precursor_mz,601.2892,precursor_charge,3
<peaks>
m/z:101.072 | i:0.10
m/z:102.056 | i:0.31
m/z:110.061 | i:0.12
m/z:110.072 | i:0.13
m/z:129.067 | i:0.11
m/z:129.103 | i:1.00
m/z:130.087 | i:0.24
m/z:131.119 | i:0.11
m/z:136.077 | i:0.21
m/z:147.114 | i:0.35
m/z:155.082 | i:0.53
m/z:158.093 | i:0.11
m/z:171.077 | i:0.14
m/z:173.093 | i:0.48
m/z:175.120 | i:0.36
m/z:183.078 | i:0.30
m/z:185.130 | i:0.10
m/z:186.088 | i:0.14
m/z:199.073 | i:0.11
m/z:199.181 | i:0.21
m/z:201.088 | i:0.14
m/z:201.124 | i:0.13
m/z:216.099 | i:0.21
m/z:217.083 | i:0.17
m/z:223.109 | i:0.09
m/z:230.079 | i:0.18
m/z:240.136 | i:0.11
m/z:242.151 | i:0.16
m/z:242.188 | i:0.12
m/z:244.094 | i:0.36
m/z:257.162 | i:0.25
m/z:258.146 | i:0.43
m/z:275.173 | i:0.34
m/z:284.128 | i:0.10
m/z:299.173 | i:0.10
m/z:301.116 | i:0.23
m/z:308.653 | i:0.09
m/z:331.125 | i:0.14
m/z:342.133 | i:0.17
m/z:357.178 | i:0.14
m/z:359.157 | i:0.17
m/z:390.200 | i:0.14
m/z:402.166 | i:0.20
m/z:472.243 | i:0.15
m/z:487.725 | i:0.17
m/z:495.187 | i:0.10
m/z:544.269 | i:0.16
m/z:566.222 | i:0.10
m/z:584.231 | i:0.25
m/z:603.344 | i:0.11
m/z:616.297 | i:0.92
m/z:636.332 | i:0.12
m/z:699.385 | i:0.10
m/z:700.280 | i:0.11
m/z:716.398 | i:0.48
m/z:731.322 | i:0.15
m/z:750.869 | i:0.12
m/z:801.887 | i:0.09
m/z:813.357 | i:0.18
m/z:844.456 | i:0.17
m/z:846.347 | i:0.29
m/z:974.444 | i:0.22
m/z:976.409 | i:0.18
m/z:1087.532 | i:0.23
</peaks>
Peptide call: EATDNAILKDDPEDQK
Match confidence: 99%
Elemental formula: C74H120N20O32 | Theoretical neutral mass: 1800.8378 Da | Error: +4.4 ppm | Explained intensity: 70% | Bond coverage: 11 of 15 | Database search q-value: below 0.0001 | From protein: MICOS complex subunit MIC19 (CAALFM_C100450CA, A0A1D8PC73) | Order taken from the database: E1-A2, D4-N5, A6-I7, P12-E13
Peak identities: 101.072 Q immonium; 102.056 a1; 129.103 y1-H2O; 130.087 y1-NH3; 147.114 y1; 158.093 int(NA-CO); 173.093 a2; 183.078 b2-H2O; 185.130 int(AI); 186.088 int(NA); 199.073 int(TD-H2O); 201.088 b2; 216.099 int(DQ-CO); 217.083 int(TD); 230.079 int(DN); 242.188 int(LK); 244.094 int(DQ); 257.162 y2-H2O; 258.146 y2-NH3; 275.173 y2; 284.128 b3-H2O; 299.173 int(NAI); 301.116 int(DNA); 308.653 y5²⁺; 331.125 int(TDN); 342.133 int(DPE); 359.157 int(KDD); 390.200 y3; 402.166 int(ATDN); 472.243 int(LKDD); 487.725 y8²⁺; 544.269 y9²⁺; 584.231 b6-H2O; 616.297 y5; 636.332 y11²⁺; 731.322 y6; 750.869 y13²⁺; 846.347 y7; 974.444 y8; 1087.532 y9

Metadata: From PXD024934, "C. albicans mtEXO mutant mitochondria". Species: Candida albicans. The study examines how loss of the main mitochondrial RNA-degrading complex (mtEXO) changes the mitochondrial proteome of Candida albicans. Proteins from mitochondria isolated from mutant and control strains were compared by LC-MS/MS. Conditions of this sample: material: isolated mitochondria; extract: FASP trypsin digest. Digestion protease: trypsin. Acquisition details: instrument LTQ Orbitrap Elite, fragmentation HCD.